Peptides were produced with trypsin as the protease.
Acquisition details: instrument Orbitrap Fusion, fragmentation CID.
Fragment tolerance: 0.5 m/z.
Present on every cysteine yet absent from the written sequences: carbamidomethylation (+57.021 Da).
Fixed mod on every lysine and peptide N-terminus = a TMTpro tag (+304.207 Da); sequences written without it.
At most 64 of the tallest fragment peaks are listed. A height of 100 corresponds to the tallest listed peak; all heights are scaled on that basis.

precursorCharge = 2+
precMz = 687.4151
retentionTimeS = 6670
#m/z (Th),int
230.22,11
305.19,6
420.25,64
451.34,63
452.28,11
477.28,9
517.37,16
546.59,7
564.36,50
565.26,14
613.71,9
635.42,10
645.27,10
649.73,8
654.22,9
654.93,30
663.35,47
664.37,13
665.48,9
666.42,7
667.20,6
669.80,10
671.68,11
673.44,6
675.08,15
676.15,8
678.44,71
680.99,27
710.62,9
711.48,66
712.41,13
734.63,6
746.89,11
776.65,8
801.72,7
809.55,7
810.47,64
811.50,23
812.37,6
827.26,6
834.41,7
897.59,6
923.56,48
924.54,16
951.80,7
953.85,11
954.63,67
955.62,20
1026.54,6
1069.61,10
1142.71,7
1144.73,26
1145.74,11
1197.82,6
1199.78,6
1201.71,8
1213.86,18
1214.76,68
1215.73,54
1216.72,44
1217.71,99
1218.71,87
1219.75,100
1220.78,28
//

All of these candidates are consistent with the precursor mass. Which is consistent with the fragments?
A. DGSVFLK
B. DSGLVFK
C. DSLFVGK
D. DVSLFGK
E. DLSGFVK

A. Ion matches (b and y): 10 for A, 7 for B, 4 for C, 5 for D and 4 for E.

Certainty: almost certain
What each peak is:
y1	451.34
y3	711.48
y5	897.59
y6	954.63
b1	420.25
b2	477.28
b4	663.35
b6	923.56
b4-H2O	645.27
a4	635.42
b3 or y2	564.36
y4 or b5	810.47
p-H2O++	678.44
y1 iso1	452.28
b4 iso1	664.37
y3 iso1	712.41
b6 iso1	924.54
y6 iso1	955.62